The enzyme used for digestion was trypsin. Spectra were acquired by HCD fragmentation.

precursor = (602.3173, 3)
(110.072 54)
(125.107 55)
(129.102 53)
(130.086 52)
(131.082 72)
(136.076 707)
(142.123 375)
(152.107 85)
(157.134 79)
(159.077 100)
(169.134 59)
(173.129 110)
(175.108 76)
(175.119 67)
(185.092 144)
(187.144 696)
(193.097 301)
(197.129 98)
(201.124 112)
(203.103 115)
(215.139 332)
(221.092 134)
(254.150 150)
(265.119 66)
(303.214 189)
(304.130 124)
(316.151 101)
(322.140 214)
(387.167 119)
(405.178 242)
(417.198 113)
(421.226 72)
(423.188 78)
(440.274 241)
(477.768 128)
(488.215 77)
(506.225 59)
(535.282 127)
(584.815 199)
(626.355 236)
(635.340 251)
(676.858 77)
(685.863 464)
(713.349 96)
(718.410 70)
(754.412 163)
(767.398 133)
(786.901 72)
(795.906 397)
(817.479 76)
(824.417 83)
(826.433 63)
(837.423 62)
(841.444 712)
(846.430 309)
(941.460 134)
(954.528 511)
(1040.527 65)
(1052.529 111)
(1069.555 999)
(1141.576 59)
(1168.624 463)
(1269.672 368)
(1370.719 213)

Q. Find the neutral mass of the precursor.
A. The calculation (m/z − 1.00728) × 3 returns 1803.930 Da.

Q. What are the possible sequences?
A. ITGYTTVDISQWHRK
Match confidence: confident
Could also be: none in contention

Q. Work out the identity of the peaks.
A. 1069.555 [y8] | 841.444 [y6] | 136.076 [immonium Y] | 187.144 [a2] | 954.528 [y7] | 685.863 [y11++] | 1168.624 [y9] | 795.906 [y13++] | 1269.672 [y10] | 215.139 [b2] | 846.430 [y14++] | 193.097 [GY-CO internal] | 635.340 [y10++] | 440.274 [y3] | 626.355 [y4] | 322.140 [TGY internal] | 1370.719 [y11] | 584.815 [y9++] | 303.214 [y2] | 754.412 [y5] | 254.150 [b3-H2O] | 185.092 [TT-H2O internal] | 221.092 [GY internal] | 767.398 [y12++] | 477.768 [y7++] | 535.282 [y8++] | 304.130 [TGY-H2O internal] | 203.103 [TT internal] | 417.198 [TTVD internal] | 201.124 [TV internal] | 1052.529 [y8-NH3] | 173.129 [TV-CO internal] | 316.151 [TVD internal] | 159.077 [TG internal] | 197.129 [b2-H2O] | 824.417 [y6-NH3] | 423.188 [TGYT internal] | 676.858 [y11-H2O++] | 175.108 [TT-CO internal] | 421.226 [y6++] | 786.901 [y13-H2O++] | 131.082 [TG-CO internal] | 265.119 [YT internal] | 837.423 [y14-H2O++] | 110.072 [immonium H] | 129.102 [y1-H2O] | 130.086 [y1-NH3]

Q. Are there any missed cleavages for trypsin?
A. Cleavage did not occur after R14; the total is 1.